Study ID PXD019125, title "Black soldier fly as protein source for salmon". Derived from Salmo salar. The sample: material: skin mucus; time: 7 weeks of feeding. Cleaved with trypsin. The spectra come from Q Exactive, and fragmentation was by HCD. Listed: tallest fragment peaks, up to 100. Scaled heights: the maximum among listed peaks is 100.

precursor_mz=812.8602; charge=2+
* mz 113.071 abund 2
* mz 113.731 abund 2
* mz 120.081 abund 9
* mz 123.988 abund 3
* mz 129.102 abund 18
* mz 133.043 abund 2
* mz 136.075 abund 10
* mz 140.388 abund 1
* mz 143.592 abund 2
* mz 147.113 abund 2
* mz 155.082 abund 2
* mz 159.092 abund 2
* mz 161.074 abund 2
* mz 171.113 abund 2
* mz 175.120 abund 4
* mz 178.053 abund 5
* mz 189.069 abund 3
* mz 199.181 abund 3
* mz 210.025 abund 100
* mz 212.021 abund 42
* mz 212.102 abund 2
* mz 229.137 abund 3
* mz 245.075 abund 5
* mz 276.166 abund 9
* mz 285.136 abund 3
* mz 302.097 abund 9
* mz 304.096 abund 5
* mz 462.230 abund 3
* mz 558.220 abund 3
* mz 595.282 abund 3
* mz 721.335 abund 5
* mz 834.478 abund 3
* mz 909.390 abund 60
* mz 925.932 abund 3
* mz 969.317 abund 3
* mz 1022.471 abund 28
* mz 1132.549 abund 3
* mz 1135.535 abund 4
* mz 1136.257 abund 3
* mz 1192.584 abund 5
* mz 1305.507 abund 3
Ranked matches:
* GMDEGLIGMC(+57.02)VGETR, probability 0.70
* GMDEGILGMC(+57.02)VGETR, probability 0.25
I/L variants: identical fragment masses.
Neutral mass: 1623.706 Da
What each peak is, assuming the first:
y(8) 909.390
y(9) 1022.471
y(2) 276.166
DEG internal 302.097
y(6) 721.335
y(11) 1192.584
b(3) 304.096
y(1) 175.120
y(4) 462.230
b(2) 189.069
immonium C(cam) 133.043
a(2) 161.074